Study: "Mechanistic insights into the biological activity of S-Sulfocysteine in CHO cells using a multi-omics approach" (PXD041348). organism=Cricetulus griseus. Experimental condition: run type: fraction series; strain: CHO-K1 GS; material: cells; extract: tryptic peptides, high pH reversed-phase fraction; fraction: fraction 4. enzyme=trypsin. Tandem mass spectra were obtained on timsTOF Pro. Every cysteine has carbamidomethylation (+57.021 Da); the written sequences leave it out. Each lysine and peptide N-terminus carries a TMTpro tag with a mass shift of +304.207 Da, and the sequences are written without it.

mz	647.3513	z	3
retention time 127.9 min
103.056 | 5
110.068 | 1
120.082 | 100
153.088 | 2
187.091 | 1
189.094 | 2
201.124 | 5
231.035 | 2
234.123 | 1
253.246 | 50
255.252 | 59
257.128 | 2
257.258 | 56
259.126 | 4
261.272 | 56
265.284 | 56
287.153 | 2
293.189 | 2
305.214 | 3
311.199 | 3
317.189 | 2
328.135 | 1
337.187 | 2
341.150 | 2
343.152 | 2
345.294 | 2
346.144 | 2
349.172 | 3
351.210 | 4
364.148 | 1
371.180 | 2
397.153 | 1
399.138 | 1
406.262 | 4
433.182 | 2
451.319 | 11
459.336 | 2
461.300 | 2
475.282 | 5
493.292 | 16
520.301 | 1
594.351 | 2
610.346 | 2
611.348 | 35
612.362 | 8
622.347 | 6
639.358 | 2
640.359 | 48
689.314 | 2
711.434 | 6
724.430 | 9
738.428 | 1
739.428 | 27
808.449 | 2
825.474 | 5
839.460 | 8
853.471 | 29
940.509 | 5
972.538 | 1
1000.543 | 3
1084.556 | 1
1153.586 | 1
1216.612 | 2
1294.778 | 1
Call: TSFVNFTDICK (firm, 99%)
Formula: C75[13C]14H140N16[15N]4O25S
Share of listed intensity explained: 49%
Backbone bonds with an ion: 10 of 10
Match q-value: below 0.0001
Precursor neutral mass: 1939.032 Da
Residues the ladder does not order: none
Marked peaks: F immonium at 120.082 | intact tag at 305.214 | internal FTD at 364.148 | b1 at 406.262 | y1 at 451.319 | b2-H2O at 475.282 | b2 at 493.292 | y2 at 611.348 | a3 at 612.362 | b3-H2O at 622.347 | b3 at 640.359 | a4 at 711.434 | y3 at 724.430 | b4 at 739.428 | a5 at 825.474 | y4 at 839.460 | b5 at 853.471 | y5 at 940.509 | a6 at 972.538 | b6 at 1000.543 | b7-NH3 at 1084.556 | b8 at 1216.612